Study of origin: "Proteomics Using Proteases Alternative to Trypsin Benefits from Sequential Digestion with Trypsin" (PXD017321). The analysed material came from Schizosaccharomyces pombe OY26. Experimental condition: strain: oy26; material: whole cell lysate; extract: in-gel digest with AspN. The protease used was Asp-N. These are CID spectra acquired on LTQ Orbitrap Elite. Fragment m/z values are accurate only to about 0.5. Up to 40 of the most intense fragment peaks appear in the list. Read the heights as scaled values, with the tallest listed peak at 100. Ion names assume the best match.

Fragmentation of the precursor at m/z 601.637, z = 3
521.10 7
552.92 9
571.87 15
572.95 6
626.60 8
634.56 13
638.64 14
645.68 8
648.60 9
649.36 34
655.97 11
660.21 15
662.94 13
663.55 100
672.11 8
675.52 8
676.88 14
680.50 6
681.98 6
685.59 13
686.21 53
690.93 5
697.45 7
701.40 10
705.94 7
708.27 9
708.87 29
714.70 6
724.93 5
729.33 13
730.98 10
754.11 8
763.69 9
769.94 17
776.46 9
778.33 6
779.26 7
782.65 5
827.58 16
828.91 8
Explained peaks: 769.94 [b15^2], 827.58 [b16^2]
Interpretation: DLLKNAEANAEAKGLDM - 90%
Intensity explained: 6%
Bonds covered: 2 of 16
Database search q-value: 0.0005
Order taken from the database: D1-L15